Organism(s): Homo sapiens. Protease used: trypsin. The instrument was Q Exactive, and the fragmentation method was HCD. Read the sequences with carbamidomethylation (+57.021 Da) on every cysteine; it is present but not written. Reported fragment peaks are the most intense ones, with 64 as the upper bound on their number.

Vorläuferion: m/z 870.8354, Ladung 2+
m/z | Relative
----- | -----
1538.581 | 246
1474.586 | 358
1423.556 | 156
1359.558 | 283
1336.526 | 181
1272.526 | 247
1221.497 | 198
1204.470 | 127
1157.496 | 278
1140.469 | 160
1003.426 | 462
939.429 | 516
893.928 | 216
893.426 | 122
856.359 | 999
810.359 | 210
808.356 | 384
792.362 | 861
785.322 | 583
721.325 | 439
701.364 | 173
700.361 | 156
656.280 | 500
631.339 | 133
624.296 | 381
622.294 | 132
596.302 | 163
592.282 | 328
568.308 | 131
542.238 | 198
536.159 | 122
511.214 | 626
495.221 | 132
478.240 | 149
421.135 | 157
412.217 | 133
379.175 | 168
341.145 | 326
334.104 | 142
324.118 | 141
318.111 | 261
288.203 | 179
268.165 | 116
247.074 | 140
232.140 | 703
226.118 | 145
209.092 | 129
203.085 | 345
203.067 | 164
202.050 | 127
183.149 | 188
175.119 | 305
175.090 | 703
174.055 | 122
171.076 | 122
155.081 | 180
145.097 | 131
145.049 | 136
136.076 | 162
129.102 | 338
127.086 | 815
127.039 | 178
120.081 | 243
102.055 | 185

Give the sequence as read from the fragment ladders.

The precursor's neutral mass is 1739.656 Da, given m/z 870.8354 and charge 2+.

The y series is read from the C-terminus and starts from water plus a proton (19.018):
y1 175.119: +156.101 = R
y2 232.140: +57.021 = G
y3 379.175: +147.035 = M(+15.99)
y4 542.238: +163.063 = Y
y5 656.280: +114.042 = N
y6 785.322: +129.042 = E
y7 856.359: +71.037 = A
y8 1003.426: +147.067 = F
y? 1221.497: +218.071 = a gap, perhaps A + M(+15.99), or M + S
y? 1336.526: +115.029 = D
y? 1423.556: +87.030 = S
y? 1538.581: +115.025 = D
Step from the final y ion to the whole peptide (MH+): 202.08 = a gap, perhaps A + M, or T + T

The b series goes from the N-terminus, and its starting value is a proton (1.007):
b2 203.085: +202.078 = a gap, perhaps A + M, or D + S, or T + T
b3 318.111: +115.026 = D

These singly charged ions give only part of the sequence: [gap 202.078]DSD[gap 218.071]FAENYM[Oxidation]GR.

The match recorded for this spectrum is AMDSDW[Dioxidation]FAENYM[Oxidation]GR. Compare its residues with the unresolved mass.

202.078: AM, 202.078 by calculation
218.071: W[Dioxidation], 218.069 by calculation
Total: 1739.656 Da calculated, 1739.656 Da from the precursor.

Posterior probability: 0.90
Explained peaks:
- imm. E, 102.055
- imm. F, 120.081
- imm. Y, 136.076
- a2, 175.090
- y1, 175.119
- b2, 203.085
- y2, 232.140
- b3, 318.111
- internal-MDS, 334.104
- y3, 379.175
- internal-SDW[Dioxidation], 421.135
- y4-CH4SO, 478.240
- internal-DSDW[Dioxidation], 536.159
- y4, 542.238
- y5-CH4SO, 592.282
- y5, 656.280
- y6-CH4SO, 721.325
- y6, 785.322
- y7-CH4SO, 792.362
- y7, 856.359
- y8-CH4SO, 939.429
- y8, 1003.426
- y9-CH4SO, 1157.496
- y9-NH3, 1204.470
- y9, 1221.497
- y10-CH4SO, 1272.526
- y10, 1336.526
- y11-CH4SO, 1359.558
- y11, 1423.556
- y12-CH4SO, 1474.586
- y12, 1538.581